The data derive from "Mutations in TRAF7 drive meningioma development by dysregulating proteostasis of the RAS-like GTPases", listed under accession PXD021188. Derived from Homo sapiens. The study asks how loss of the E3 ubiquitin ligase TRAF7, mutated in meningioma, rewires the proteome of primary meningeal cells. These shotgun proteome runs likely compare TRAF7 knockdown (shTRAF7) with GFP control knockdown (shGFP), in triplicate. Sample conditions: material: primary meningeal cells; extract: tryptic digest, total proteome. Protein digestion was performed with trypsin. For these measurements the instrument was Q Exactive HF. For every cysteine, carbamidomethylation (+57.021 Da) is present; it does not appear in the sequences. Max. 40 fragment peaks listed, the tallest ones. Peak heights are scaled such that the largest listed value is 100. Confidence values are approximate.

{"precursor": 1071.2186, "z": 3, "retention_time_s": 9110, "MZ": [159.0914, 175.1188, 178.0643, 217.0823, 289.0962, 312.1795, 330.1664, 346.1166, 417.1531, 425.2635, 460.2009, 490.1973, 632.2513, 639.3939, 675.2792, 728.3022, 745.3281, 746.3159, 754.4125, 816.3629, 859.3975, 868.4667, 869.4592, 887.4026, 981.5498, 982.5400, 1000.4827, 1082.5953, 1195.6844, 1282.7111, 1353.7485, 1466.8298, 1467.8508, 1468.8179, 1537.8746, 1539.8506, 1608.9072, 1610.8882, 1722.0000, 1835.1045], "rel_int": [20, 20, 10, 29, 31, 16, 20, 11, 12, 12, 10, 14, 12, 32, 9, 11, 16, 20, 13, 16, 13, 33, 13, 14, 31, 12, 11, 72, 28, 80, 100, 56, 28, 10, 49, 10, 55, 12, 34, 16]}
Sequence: TDICQGALGDCWLLAAIASLTLNDTLLHR [99%]
Modified residues: only the fixed ones; Chemical formula: C139H227N39O44S2; Share of listed intensity explained: 82%; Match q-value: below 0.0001; Taxon: Homo sapiens; Residues the ladder does not order: T1-D2, Q5-G6, G9-L13, T25-L26
Fragment annotation: y1 +R 175.1188; y2 +H 312.1795; y3 +L 425.2635; y5 +TL 639.3939; y6 +D 754.4125; y7 +N 868.4667; y8 +L 981.5498; y9 +T 1082.5953; y10 +L 1195.6844; y11 +S 1282.7111; y12 +A 1353.7485; y13 +I 1466.8298; y14 +A 1537.8746; y15 +A 1608.9072; y16 +L 1722.0000; b2 +TD 217.0823; b3 +I 330.1664; b4 +C 490.1973; b6 +QG 675.2792; b7 +A 746.3159; b8 +L 859.3975; b7-H2O 728.3022; CQ internal 289.0962; CQG internal 346.1166; CQGA internal 417.1531; CWL internal 460.2009; imm(W) 159.0914